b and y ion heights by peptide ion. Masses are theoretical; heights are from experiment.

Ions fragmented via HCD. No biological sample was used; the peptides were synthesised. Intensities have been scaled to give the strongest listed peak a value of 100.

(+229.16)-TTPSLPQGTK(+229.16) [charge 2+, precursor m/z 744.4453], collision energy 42
331.218	100	b1
376.276	52	y1
380.232	10	y5^2
432.266	71	b2
477.323	21	y2
529.318	1	b3
534.345	55	y3
616.350	51	b4
662.403	12	y4
729.434	22	b5
759.456	85	y5
872.540	5	y6
954.546	2	b7
959.572	3	y7
1056.625	7	y8

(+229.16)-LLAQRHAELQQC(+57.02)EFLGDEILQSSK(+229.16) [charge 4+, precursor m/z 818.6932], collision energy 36
232.158	2	y2^2
339.703	3	y4^2
343.254	10	b1
376.276	37	y1
456.338	4	b2
463.308	52	y2
463.944	2	b10^3
474.801	3	b6^2
506.630	6	b11^3
510.319	5	b7^2
527.375	2	b3
550.340	100	y3
559.973	5	b12^3
574.841	17	b8^2
602.988	34	b13^3
631.383	13	b9^2
652.010	18	b14^3
655.434	2	b4
678.398	70	y4
689.705	4	b15^3
695.412	32	b10^2
747.055	15	b17^3
759.441	32	b11^2
790.069	6	b18^3
791.482	50	y5
811.535	4	b5
839.456	17	b12^2
903.978	93	b13^2
948.594	2	b6
977.512	66	b14^2
1019.631	3	b7
1033.609	4	y7
1034.054	25	b15^2
1062.565	10	b16^2
1120.078	46	b17^2
1148.674	9	b8
1162.586	4	y18^2
1184.599	52	b18^2
1205.657	5	y9
1241.141	6	b19^2
1261.758	5	b9
1389.816	4	b10
1517.875	2	b11

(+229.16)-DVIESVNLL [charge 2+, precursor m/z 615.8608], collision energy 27
245.186	28	y2
557.350	20	b3
686.392	45	b4
773.424	62	b5
872.493	39	b6
986.536	100	b7

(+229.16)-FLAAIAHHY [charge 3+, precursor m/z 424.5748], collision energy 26
182.081	3	y1
228.603	1	y3^2
264.122	6	y4^2
319.140	46	y2
320.664	13	y5^2
356.182	6	y6^2
377.239	23	b1
391.701	2	y7^2
456.199	18	y3
477.292	1	b7^2
490.323	55	b2
527.236	51	y4
545.822	2	b8^2
561.360	85	b3
632.397	100	b4
640.320	25	y5
711.357	16	y6
745.481	7	b5
782.394	3	y7
816.518	4	b6
953.577	2	b7